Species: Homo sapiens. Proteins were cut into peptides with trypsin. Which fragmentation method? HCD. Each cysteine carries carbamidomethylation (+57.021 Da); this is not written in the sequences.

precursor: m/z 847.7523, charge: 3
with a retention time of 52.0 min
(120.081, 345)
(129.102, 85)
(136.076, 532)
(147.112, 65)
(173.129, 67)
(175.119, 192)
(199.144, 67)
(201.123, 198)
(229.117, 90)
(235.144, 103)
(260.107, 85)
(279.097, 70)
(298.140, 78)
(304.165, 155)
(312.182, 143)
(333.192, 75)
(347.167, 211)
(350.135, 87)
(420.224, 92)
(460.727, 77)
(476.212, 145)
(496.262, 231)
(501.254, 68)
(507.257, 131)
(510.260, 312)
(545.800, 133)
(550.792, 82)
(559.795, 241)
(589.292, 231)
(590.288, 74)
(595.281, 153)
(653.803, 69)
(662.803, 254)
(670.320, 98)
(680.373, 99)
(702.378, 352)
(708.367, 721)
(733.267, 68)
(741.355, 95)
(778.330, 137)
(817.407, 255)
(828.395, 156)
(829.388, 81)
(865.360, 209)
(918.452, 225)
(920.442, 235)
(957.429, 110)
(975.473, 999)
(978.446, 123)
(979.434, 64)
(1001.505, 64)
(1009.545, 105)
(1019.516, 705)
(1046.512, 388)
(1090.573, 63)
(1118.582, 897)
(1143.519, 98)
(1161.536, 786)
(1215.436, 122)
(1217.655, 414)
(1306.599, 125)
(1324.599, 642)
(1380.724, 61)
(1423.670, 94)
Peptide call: SLQEHLPDVVVYN[Deamidated]AGTDILEGDR
Probability correct: 99%
Modifications: deamidation on N13
Calculated mass: 2540.2395 Da
Mass error: -1.7 ppm
Explained intensity: 76%
Protein: Histone deacetylase 11 (HDAC11, Q96DB2)
Annotated peaks: [(975.473, "y9"), (1118.582, "b10"), (1161.536, "y11"), (708.367, "b6"), (1019.516, "b9"), (1324.599, "y12"), (136.076, "imm(Y)"), (1217.655, "b11"), (1046.512, "y10"), (702.378, "y6"), (510.260, "b9^2+"), (817.407, "y7"), (662.803, "y12^2+"), (559.795, "b10^2+"), (920.442, "b8"), (589.292, "y5"), (918.452, "y8"), (347.167, "y3"), (201.123, "b2"), (175.119, "y1"), (595.281, "b5"), (476.212, "y4"), (1306.599, "y12-H2O"), (680.373, "a6"), (1143.519, "y11-H2O"), (1423.670, "y13"), (229.117, "internal DI"), (350.135, "internal YN[Deamidated]A"), (550.792, "b10-H2O^2+"), (460.727, "b8^2+"), (279.097, "internal YN[Deamidated]"), (653.803, "y12-H2O^2+"), (501.254, "b9-H2O^2+"), (173.129, "a2"), (199.144, "internal VV"), (1001.505, "b9-H2O"), (1380.724, "b12")]